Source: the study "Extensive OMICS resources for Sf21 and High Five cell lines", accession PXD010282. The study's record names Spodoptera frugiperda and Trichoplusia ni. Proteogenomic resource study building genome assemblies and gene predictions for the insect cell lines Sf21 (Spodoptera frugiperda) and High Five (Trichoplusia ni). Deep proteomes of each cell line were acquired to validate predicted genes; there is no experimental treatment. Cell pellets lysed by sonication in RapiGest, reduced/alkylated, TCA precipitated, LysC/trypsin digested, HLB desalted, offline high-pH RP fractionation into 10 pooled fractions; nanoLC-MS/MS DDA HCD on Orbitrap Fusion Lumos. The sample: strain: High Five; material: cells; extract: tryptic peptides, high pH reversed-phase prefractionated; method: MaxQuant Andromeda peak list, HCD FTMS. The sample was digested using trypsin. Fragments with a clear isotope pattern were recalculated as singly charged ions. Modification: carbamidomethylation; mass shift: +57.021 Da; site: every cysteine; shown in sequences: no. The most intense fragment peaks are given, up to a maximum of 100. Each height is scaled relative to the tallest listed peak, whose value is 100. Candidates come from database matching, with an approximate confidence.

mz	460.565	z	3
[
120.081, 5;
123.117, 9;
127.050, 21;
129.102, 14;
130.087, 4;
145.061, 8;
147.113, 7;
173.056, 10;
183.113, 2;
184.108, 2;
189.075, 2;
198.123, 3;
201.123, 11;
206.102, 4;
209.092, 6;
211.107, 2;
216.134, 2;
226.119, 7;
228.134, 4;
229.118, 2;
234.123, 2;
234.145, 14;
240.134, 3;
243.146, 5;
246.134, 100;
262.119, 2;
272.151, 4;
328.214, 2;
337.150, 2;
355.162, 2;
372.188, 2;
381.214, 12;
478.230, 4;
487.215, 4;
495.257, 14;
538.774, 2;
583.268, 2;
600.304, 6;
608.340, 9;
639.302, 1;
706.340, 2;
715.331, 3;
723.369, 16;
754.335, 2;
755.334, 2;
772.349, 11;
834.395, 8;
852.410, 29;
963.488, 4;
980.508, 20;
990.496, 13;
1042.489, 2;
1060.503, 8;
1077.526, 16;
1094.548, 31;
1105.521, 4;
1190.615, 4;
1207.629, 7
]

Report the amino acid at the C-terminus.
K, that is, lysine.

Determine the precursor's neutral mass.
A neutral mass of 1378.673 Da follows from (m/z − 1.00728) × 3.

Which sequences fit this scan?
GDINKEDLNFSK
P(correct): 99%

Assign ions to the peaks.
m/z 1094.548: y9+
m/z 852.410: y7+
m/z 980.508: y8+
m/z 723.369: y6+
m/z 1077.526: y9-NH3+
m/z 495.257: y4+
m/z 129.102: y1-H2O+
m/z 234.145: y2+
m/z 381.214: y3+
m/z 201.123: internal-DI-CO
m/z 772.349: b7+
m/z 173.056: b2+
m/z 608.340: y5+
m/z 834.395: y7-H2O+
m/z 145.061: a2+
m/z 1207.629: y10+
m/z 147.113: y1+
m/z 243.146: internal-NK
m/z 120.081: imm. F
m/z 478.230: y4-NH3+
m/z 487.215: internal-NKED
m/z 228.134: internal-IN
m/z 963.488: y8-NH3+
m/z 1190.615: y10-NH3+
m/z 130.087: y1-NH3+
m/z 229.118: internal-DI
m/z 262.119: internal-NF
m/z 754.335: b7-H2O+
m/z 216.134: y2-H2O+
m/z 372.188: internal-NKE
m/z 538.774: y9-H2O++
m/z 706.340: y6-NH3+
m/z 234.123: internal-NF-CO

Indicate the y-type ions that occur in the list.
y1, y2, y3, y4, y5, y6, y7, y8, y9 and y10.

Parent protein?
Retinol dehydrogenase 13-like (LOC113504812, A0A7E5WQN5, Trichoplusia ni), residues 183 to 194; the same sequence is also encoded elsewhere (other genes: 1).

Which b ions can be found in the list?
b2 and b7.

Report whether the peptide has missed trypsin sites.
The peptide has 1, after K5.